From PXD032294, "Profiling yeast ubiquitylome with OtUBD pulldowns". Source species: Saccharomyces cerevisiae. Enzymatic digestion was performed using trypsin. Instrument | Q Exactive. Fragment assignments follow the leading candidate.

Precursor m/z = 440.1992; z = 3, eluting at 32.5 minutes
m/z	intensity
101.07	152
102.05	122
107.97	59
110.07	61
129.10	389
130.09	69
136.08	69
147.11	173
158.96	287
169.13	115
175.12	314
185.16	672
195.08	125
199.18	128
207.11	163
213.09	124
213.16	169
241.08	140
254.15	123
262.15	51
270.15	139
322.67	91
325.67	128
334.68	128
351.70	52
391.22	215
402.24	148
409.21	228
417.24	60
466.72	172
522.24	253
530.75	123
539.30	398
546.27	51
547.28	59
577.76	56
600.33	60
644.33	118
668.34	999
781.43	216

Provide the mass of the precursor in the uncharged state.
M = (m/z − 1.00728) × 3 = 1317.576 Da.

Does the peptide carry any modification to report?
No, none to report.

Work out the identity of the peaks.
101.07: imm Q
102.05: a1
175.12: y1
241.08: b2-H2O
351.70: y5++
409.21: y6++
417.24: y3
466.72: y7++
522.24: y8-NH3++
530.75: y8++

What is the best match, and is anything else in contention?
* EEQDDRELER, 99%

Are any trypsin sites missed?
1, after R6.